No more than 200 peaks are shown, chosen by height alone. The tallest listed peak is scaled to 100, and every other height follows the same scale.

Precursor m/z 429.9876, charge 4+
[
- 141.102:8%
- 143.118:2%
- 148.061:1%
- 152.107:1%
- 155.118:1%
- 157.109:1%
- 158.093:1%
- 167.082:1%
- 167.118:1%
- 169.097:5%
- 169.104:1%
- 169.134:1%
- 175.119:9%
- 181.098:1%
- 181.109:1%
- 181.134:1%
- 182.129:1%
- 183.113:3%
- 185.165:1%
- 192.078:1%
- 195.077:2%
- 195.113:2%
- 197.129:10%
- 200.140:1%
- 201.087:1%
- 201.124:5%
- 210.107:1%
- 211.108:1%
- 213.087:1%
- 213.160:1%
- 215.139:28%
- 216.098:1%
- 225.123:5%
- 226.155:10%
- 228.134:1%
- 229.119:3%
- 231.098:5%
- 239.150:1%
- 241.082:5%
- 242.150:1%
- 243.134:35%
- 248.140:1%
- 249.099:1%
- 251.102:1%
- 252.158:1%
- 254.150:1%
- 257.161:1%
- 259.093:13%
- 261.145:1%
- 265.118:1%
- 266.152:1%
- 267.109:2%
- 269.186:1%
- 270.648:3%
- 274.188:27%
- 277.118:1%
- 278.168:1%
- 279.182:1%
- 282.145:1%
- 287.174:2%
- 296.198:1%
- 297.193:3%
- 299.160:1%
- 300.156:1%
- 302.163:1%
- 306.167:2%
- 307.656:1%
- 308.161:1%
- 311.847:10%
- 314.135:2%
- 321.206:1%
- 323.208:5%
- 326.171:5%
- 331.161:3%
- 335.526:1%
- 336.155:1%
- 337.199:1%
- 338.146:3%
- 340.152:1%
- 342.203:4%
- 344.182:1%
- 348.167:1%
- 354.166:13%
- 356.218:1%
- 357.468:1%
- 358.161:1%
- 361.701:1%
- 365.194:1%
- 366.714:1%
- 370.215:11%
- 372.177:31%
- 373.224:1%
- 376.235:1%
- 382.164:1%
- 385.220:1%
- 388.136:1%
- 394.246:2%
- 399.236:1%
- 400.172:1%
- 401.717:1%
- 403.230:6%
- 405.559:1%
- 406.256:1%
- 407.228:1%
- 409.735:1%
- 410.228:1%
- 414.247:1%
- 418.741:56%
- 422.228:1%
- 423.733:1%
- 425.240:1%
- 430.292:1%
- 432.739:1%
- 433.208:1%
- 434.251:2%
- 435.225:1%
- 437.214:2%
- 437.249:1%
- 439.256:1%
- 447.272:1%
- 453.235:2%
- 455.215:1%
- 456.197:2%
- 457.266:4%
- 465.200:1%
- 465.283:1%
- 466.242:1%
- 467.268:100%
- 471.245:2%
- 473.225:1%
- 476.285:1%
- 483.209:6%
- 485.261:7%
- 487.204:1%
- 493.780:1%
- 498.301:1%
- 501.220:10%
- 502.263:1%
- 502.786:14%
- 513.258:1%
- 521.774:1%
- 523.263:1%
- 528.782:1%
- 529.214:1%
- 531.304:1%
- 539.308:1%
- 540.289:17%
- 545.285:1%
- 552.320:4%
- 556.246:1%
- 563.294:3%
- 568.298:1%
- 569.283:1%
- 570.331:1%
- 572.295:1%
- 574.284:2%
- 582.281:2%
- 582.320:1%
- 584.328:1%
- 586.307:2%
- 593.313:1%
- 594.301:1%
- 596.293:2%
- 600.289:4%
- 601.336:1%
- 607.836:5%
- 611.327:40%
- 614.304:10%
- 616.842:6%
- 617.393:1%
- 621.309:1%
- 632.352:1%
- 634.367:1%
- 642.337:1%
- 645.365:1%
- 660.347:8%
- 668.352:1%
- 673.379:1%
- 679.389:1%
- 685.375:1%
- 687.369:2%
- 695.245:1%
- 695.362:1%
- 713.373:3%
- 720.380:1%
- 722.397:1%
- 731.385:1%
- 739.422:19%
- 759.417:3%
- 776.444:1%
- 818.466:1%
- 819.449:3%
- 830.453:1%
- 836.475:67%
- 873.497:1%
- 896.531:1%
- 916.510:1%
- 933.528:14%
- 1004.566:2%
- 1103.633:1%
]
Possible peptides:
  IEEIEVAPPKAHEVR (confidence 99%)
Modified residues: none
Mass error: +0.4 ppm
Share of listed intensity explained: 87%
Cleavages seen: 14 of 14
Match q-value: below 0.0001
From protein: Alcohol dehydrogenase class-3 (Adh5, P28474)
Position in protein: 22-36
Precursor neutral mass: 1715.921 Da
Residues the ladder does not order: none
Peak annotations: 141.102 internal AP-28; 157.109 y1-18; 158.093 y1-17; 167.118 internal PP-28; 169.097 internal AP; 175.119 y1; 195.113 internal PP; 200.140 internal KA; 201.124 internal EV-28; 211.108 internal EV-18; 215.139 a2; 225.123 b2-18; 226.155 internal PK; 229.119 internal EV; 231.098 internal EE-28; 241.082 internal EE-18; 243.134 b2; 249.099 internal HE-18; 257.161 y2-17; 259.093 internal EE; 266.152 internal APP; 267.109 internal HE; 270.648 y4^2+; 274.188 y2; 282.145 internal EVA-18; 297.193 internal PKA; 300.156 internal EVA; 306.167 y5^2+; 311.847 y8^3+; 323.208 internal PPK; 335.526 y9^3+; 337.199 internal KAH; 338.146 internal AHE; 342.203 internal IEV; 344.182 a3; 354.166 b3-18; 361.701 y6-17^2+; 370.215 y6^2+; 372.177 b3; 385.220 y3-18; 394.246 internal APPK; 401.717 y14^4+; 403.230 y3; 409.735 y7-18^2+; 410.228 y7-17^2+; 418.741 y7^2+; 434.251 internal PKAH; 437.214 internal AHEV; 457.266 a4; 466.242 internal KAHE; 467.268 y8^2+; 471.245 internal EIEV; 485.261 b4; 493.780 y9-18^2+; 501.220 internal EEIE; 502.786 y9^2+; 523.263 y4-17; 531.304 internal PPKAH; 540.289 y4; 552.320 y10^2+; 563.294 internal PKAHE; 586.307 a5; 593.313 y5-18; 594.301 y5-17; 596.293 b5-18; 607.836 y11-18^2+; 611.327 y5; 614.304 b5; 616.842 y11^2+; 660.347 internal PPKAHE; 673.379 y12^2+; 685.375 a6; 695.362 b6-18; 713.373 b6; 722.397 y6-17; 739.422 y6; 818.466 y7-18; 819.449 y7-17; 836.475 y7; 933.528 y8; 1004.566 y9; 1103.633 y10

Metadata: No enzymatic digestion preceded the measurement of these peptides. The mass spectrometer used for acquisition was Q Exactive.